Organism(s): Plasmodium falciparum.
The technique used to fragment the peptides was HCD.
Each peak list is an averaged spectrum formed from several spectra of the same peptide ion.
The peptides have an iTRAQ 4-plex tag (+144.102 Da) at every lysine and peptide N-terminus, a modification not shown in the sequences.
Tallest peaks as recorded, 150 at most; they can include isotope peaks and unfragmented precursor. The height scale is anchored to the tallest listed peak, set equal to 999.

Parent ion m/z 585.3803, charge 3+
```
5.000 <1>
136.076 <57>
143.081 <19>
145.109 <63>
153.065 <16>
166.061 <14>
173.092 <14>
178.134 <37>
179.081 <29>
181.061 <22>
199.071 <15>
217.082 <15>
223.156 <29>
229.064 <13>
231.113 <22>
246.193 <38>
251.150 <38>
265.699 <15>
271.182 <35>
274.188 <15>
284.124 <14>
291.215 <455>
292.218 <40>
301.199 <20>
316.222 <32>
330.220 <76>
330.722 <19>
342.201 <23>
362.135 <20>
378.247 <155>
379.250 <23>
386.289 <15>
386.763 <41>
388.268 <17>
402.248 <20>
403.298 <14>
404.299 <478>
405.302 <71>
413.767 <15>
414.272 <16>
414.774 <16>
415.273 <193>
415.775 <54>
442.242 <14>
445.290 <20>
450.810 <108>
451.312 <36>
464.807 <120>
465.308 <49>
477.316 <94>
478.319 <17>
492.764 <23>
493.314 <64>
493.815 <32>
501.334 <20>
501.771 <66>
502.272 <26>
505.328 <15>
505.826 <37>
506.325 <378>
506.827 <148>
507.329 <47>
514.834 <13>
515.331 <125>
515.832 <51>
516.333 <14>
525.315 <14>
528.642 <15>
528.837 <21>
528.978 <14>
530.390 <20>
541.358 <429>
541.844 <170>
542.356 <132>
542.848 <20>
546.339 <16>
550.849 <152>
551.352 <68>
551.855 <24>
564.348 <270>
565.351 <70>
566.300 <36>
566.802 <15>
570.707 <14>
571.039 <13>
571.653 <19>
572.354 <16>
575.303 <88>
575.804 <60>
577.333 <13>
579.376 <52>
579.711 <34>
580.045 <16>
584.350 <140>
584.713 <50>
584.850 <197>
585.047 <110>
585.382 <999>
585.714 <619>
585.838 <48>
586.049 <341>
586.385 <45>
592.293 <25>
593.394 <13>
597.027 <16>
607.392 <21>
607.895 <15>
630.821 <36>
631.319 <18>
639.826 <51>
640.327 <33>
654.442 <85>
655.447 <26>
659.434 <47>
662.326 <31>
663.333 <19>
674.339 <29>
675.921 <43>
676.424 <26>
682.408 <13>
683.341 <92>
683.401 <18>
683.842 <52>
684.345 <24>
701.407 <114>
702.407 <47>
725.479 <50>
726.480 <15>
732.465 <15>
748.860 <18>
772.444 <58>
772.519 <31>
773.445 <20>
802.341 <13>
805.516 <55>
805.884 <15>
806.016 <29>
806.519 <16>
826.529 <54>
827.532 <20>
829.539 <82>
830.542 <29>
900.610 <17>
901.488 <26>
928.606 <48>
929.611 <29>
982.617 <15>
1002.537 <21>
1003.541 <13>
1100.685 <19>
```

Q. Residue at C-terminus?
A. Lysine (K).

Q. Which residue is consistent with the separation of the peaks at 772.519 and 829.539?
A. Peak-to-peak difference 57.020; matches glycine (G), residue mass 57.021.

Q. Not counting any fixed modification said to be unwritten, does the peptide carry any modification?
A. No, none to report.

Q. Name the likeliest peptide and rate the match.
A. LKELGVTAIHIK - very strong, 99%

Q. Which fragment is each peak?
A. 145.109 [cleaved tag], 173.092 [int(TA)], 223.156 [int(IH-CO)], 251.150 [int(IH)], 265.699 [b2^2+], 271.182 [y3^2+], 274.188 [y1-NH3], 291.215 [y1], 292.218 [y1 isotope], 330.220 [b3^2+], 330.722 [b3^2+ isotope], 378.247 [b4-NH3^2+], 386.289 [y2-H2O], 386.763 [b4^2+], 402.248 [int(KE)], 404.299 [y2], 405.302 [y2 isotope], 413.767 [y6^2+], 414.272 [y6^2+ isotope], 414.774 [y6^2+ 2nd isotope], 415.273 [b5^2+], 415.775 [b5^2+ isotope], 464.807 [b6^2+], 465.308 [b6^2+ isotope], 506.325 [b7-H2O^2+], 506.827 [b7-H2O^2+ isotope], 507.329 [b7-H2O^2+ 2nd isotope], 515.331 [b7^2+], 515.832 [b7^2+ isotope], 516.333 [b7^2+ 2nd isotope], 530.390 [b2], 541.358 [y3], 541.844 [b8-H2O^2+], 542.356 [b8-H2O^2+ isotope], 550.849 [b8^2+], 551.352 [b8^2+ isotope], 551.855 [b8^2+ 2nd isotope], 572.354 [int(KELG)], 579.376 [precursor-H2O^3+], 579.711 [precursor-H2O^3+ isotope], 580.045 [precursor-H2O^3+ 2nd isotope], 585.382 [precursor^3+], 585.714 [precursor^3+ isotope], 586.049 [precursor^3+ 2nd isotope], 586.385 [precursor^3+ 3rd isotope], 607.392 [b9^2+], 607.895 [b9^2+ isotope], 654.442 [y4], 655.447 [y4 isotope], 659.434 [b3], 675.921 [b10^2+], 676.424 [b10^2+ isotope], 725.479 [y5], 726.480 [y5 isotope], 732.465 [b11^2+], 772.519 [b4], 826.529 [y6], 827.532 [y6 isotope], 829.539 [b5], 830.542 [b5 isotope], 900.610 [a6], 928.606 [b6], 929.611 [b6 isotope], 982.617 [y8], 1100.685 [b8]

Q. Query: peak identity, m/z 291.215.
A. m/z 291.215 represents y1, namely the last residue (K), charge 1+.

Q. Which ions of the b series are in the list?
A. b2, b3, b4, b5, b6, b7, b8, b9, b10 and b11.